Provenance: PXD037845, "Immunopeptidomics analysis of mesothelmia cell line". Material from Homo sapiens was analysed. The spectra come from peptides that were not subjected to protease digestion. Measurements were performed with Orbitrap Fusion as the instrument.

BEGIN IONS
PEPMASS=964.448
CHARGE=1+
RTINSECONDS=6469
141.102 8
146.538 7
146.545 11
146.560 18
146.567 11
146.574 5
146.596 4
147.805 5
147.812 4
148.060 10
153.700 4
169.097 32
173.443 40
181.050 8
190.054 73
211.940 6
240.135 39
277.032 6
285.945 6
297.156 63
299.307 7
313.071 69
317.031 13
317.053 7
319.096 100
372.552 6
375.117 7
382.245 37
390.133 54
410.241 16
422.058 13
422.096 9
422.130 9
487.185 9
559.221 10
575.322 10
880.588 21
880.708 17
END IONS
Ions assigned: 575.322 -> y(6), 190.054 -> b(1) +(+42.01)-M(+15.99), 319.096 -> b(2) +E, 390.133 -> b(3) +A, 487.185 -> b(4) +P, 240.135 -> internal APA, 297.156 -> internal PAAG, 410.241 -> internal PAAGL
Leading candidate: (+42.01)-M(+15.99)EAPAAGLF
Match probability: 99%
PTMs: acetylation on the N-terminus and oxidation on M1 | Calculated monoisotopic mass: 963.4372 Da | Backbone bonds with an ion: 4 of 8 | Source protein: Dolichyl-diphosphooligosaccharide--protein glycosyltransferase subunit 1 (RPN1, P04843) | Protein positions: 1-9 | Protein's organism: Homo sapiens | Stretches of unproven order: A5-F9